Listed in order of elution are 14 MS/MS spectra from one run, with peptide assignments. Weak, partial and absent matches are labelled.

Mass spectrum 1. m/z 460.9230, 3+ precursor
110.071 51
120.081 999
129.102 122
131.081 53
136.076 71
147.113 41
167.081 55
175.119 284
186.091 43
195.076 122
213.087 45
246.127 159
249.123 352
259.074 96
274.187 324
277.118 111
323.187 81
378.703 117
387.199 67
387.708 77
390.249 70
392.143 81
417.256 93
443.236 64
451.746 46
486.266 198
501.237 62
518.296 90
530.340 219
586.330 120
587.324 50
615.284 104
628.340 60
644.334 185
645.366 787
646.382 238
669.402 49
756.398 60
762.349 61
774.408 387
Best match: unidentified
Seems to contain ions of: FEDLNKR, charge 2, m/z 461.24; its peaks: 175.12 -> y(1) | 277.12 -> b(2) | 392.14 -> b(3) | 417.26 -> y(3) | 530.34 -> y(4) | 645.37 -> y(5) | 774.41 -> y(6)

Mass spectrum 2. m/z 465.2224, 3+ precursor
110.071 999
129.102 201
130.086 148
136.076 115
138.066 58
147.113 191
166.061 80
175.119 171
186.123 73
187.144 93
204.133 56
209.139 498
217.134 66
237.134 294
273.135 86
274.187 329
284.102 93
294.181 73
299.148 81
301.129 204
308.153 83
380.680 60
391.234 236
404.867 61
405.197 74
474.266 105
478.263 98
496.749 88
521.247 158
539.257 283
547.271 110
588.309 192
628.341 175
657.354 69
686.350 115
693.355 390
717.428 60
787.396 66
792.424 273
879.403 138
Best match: not identified

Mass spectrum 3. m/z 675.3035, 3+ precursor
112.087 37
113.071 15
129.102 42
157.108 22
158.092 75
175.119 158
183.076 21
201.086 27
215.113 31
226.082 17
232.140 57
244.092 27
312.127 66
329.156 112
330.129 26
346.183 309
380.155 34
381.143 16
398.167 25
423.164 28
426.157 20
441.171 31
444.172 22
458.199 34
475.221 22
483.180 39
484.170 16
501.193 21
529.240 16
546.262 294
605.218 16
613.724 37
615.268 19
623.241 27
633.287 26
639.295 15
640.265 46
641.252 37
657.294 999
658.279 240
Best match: unassigned

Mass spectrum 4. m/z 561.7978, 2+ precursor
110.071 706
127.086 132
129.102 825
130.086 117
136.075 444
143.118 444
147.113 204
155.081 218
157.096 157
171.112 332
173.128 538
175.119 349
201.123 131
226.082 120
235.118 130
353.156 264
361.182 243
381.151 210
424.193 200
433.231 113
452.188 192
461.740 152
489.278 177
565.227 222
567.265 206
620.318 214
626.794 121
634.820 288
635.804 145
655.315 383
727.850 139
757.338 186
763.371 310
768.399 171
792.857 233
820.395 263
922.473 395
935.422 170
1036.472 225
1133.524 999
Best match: not identified

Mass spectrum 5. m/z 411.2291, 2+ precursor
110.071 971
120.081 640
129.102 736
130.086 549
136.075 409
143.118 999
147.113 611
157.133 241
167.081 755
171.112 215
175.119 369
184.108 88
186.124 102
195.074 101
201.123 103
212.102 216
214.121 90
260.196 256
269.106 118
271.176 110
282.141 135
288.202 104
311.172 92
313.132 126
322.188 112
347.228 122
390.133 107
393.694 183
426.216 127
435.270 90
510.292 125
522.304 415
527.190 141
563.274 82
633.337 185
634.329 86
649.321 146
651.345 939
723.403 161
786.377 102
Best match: AVESFLR
Probability correct: 90%
Elemental formula: C37H60N10O11
Backbone bonds with an ion: 5 of 6
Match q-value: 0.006
Peak labels:
110.071 971 unassigned
120.081 640 imm F
129.102 736 unassigned
130.086 549 unassigned
136.075 409 unassigned
143.118 999 a(2)
147.113 611 unassigned
157.133 241 unassigned
167.081 755 unassigned
171.112 215 b(2)
175.119 369 y(1)
184.108 88 unassigned
186.124 102 unassigned
195.074 101 unassigned
201.123 103 unassigned
212.102 216 unassigned
214.121 90 unassigned
260.196 256 unassigned
269.106 118 unassigned
271.176 110 y(2)-NH3
282.141 135 b(3)-H2O
288.202 104 y(2)
311.172 92 unassigned
313.132 126 unassigned
322.188 112 unassigned
347.228 122 unassigned
390.133 107 unassigned
393.694 183 unassigned
426.216 127 unassigned
435.270 90 y(3)
510.292 125 unassigned
522.304 415 y(4)
527.190 141 unassigned
563.274 82 unassigned
633.337 185 y(5)-H2O
634.329 86 unassigned
649.321 146 unassigned
651.345 939 y(5)
723.403 161 unassigned
786.377 102 unassigned

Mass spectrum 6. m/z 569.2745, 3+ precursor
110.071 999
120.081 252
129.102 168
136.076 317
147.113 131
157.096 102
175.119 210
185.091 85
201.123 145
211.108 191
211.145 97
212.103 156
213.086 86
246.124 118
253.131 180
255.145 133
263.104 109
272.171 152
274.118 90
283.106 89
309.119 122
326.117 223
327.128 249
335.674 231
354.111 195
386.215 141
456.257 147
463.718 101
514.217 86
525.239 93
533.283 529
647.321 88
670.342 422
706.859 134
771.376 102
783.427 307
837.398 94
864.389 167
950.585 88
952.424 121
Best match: unknown

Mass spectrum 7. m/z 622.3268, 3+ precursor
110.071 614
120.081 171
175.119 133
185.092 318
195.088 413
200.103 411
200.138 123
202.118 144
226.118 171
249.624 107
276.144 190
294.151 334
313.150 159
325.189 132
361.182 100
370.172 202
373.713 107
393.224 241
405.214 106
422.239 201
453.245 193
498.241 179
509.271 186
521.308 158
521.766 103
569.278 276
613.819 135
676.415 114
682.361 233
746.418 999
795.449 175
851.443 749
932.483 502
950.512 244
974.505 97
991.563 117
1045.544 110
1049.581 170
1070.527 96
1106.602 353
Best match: not identified
Seems to contain ions of: HGVVPLATYMR, charge 2, m/z 622.33; its peaks: 175.12 -> y(1) | 195.09 -> b(2) | 393.22 -> b(4) | 851.44 -> y(7) | 950.51 -> y(8) | 1049.58 -> y(9) | 1106.60 -> y(10)

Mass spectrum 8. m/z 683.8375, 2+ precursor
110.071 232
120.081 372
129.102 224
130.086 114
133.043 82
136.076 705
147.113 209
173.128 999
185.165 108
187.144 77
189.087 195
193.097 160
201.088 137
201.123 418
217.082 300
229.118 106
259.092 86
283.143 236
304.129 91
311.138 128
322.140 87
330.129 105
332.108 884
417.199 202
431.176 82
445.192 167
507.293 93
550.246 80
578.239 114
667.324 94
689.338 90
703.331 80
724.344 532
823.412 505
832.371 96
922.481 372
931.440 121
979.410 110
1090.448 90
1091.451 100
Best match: GYTLVEYETYK as its M+1 isotope
Probability correct: 80%
Close rivals: something unlisted, 20%
Peak labels:
110.071 232 unassigned
120.081 372 unassigned
129.102 224 y(1)-H2O
130.086 114 y(1)-NH3
133.043 82 unassigned
136.076 705 imm Y
147.113 209 y(1)
173.128 999 unassigned
185.165 108 unassigned
187.144 77 unassigned
189.087 195 unassigned
193.097 160 a(2)
201.088 137 unassigned
201.123 418 unassigned
217.082 300 unassigned
229.118 106 unassigned
259.092 86 unassigned
283.143 236 unassigned
304.129 91 b(3)-H2O
311.138 128 unassigned
322.140 87 b(3)
330.129 105 unassigned
332.108 884 unassigned
417.199 202 unassigned
431.176 82 unassigned
445.192 167 unassigned
507.293 93 unassigned
550.246 80 unassigned
578.239 114 unassigned
667.324 94 unassigned
689.338 90 unassigned
703.331 80 y(5)
724.344 532 unassigned
823.412 505 unassigned
832.371 96 y(6)
922.481 372 unassigned
931.440 121 y(7)
979.410 110 unassigned
1090.448 90 unassigned
1091.451 100 unassigned

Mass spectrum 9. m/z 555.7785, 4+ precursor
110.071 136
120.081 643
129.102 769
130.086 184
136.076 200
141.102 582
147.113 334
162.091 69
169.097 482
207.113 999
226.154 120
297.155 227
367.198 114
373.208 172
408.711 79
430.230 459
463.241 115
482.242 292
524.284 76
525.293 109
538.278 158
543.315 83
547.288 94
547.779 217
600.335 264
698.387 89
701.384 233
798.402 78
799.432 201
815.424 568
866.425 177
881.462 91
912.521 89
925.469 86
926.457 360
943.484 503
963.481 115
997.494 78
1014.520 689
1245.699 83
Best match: no reliable match
Seems to contain ions of: SFPKDDASKPVHLTAFLGYK, charge 4, m/z 556.05; its peaks: 147.11 -> y(1) | 367.20 -> y(3) | 698.39 -> y(6) | 799.43 -> y(7) | 912.52 -> y(8) | 1245.70 -> y(11)

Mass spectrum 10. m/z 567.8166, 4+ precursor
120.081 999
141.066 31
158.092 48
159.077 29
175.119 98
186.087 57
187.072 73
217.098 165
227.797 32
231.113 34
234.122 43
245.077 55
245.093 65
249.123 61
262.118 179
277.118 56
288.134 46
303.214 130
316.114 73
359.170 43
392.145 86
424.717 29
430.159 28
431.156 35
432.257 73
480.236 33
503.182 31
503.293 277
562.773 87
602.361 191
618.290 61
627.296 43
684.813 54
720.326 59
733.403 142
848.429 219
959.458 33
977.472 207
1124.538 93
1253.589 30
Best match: none found
Seems to contain ions of: FNADEFEDMVAEKR, charge 3, m/z 567.59; its peaks: 175.12 -> y(1) | 262.12 -> b(2) | 303.21 -> y(2) | 432.26 -> y(3) | 503.29 -> y(4) | 602.36 -> y(5) | 733.40 -> y(6) | 848.43 -> y(7) | 977.47 -> y(8) | 1124.54 -> y(9) | 1253.59 -> y(10)

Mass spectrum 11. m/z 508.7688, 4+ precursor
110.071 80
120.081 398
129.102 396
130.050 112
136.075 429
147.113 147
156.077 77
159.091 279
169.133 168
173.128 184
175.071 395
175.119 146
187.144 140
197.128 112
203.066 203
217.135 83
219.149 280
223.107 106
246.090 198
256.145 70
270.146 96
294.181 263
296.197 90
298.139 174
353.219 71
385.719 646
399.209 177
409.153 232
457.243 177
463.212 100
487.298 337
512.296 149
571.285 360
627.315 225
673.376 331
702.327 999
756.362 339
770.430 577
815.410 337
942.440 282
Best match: no reliable match

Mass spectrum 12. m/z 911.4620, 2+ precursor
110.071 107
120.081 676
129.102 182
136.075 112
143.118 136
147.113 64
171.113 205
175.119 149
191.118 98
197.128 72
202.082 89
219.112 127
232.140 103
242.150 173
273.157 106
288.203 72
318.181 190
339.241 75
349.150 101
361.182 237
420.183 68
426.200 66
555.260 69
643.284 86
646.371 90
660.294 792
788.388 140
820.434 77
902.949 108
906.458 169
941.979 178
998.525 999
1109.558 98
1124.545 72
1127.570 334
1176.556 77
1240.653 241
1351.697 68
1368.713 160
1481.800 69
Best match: none found
Seems to contain ions of: VAFASNFLAGDASLQIEPLKPSDEGR, charge 3, m/z 911.47; its peaks: 171.11 -> b(2) | 175.12 -> y(1) | 232.14 -> y(2) | 318.18 -> b(3) | 361.18 -> y(3) | 660.29 -> y(6) | 788.39 -> y(7) | 998.53 -> y(9) | 1127.57 -> y(10) | 1240.65 -> y(11) | 1368.71 -> y(12) | 1481.80 -> y(13)

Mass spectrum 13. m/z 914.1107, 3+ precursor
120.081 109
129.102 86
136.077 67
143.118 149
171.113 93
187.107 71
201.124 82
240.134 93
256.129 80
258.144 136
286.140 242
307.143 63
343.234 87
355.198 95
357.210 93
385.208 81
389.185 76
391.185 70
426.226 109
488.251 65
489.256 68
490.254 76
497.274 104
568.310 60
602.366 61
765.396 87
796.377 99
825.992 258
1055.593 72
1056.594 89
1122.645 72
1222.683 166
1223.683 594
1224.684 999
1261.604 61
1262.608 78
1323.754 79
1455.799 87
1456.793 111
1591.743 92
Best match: not identified

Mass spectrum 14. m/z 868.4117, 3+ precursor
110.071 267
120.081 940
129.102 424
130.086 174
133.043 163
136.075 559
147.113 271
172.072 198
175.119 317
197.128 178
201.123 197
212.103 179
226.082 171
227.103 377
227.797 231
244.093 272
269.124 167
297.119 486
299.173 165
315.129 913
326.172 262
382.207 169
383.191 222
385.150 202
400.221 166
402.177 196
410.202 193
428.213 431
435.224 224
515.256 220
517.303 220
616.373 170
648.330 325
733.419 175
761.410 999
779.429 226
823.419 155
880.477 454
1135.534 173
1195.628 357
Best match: no peptide assigned

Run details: Organism of origin: Mus musculus. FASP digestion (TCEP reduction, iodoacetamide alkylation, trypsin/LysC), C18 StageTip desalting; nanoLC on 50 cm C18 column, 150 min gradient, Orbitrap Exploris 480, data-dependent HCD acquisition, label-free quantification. Cleavage enzyme: trypsin. MS/MS on Orbitrap Exploris 480, fragmentation by HCD.